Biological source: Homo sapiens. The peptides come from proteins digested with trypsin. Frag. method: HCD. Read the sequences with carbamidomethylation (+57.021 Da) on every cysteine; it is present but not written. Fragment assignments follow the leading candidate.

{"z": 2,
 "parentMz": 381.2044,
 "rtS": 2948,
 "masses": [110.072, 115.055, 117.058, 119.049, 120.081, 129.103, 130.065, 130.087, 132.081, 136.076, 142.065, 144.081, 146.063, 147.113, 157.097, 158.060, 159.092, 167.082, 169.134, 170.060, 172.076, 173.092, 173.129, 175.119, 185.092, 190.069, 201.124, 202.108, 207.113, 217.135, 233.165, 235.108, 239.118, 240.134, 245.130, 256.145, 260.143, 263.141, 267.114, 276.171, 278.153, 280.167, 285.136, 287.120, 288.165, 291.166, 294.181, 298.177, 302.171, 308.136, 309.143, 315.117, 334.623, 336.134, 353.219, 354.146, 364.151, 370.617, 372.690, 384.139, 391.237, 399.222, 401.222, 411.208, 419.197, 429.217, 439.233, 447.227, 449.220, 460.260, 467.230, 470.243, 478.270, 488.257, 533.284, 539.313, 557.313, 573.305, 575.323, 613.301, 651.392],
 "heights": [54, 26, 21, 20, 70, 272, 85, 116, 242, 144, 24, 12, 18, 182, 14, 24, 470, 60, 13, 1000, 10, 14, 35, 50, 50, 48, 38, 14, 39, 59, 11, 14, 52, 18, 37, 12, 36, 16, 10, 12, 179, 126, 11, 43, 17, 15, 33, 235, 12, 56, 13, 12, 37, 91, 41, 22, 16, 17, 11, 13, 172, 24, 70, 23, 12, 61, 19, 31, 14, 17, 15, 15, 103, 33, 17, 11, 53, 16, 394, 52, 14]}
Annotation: y1+ at 147.113 | y2+ at 278.153 | y3+ at 391.237 | y4+ at 478.270 | y5+ at 575.323 | y5++ at 288.165 | y1-H2O+ at 129.103 | y1-NH3+ at 130.087 | y2-H2O+ at 260.143 | y4-H2O+ at 460.260 | y5-H2O+ at 557.313 | a2+ at 256.145 | prec-NH3++ at 372.690 | int PSL-H2O at 280.167 | int PSL at 298.177 | int PSLM at 429.217 | immonium W at 159.092
Best match: WPSLMK
Est. probability: 99%
Modifications: none
Chemical formula: C36H56N8O8S
Precursor error: +0.1 ppm
Share of listed intensity explained: 44%
From protein: F-box only protein 21 (FBXO21, O94952)
Organism: Homo sapiens
Neutral mass: 760.394 Da